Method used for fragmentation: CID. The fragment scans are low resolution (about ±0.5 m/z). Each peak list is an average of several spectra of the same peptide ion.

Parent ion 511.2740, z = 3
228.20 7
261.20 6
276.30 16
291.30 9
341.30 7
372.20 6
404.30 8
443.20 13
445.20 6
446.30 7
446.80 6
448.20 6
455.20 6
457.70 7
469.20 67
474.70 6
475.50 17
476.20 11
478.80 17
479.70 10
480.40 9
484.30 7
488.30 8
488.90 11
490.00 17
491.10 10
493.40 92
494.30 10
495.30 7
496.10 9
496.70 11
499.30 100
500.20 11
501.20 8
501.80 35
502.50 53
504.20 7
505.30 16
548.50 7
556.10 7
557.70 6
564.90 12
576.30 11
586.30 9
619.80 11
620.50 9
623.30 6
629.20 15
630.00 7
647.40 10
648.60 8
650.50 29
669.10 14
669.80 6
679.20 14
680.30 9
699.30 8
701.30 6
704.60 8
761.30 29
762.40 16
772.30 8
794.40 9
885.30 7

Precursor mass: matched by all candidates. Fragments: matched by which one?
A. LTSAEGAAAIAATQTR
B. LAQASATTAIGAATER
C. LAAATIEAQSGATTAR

The answer is A. Per candidate, the matched b and y ions number 10 for A, 3 for B and 3 for C.

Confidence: 0.99
Peak assignments:
276.30  y2
404.30  y3
484.30  b5-H2O
488.30  y4-NH3
502.50  b5
505.30  y4
564.90  b13 2+
576.30  y5
647.40  y6
701.30  b8
772.30  b9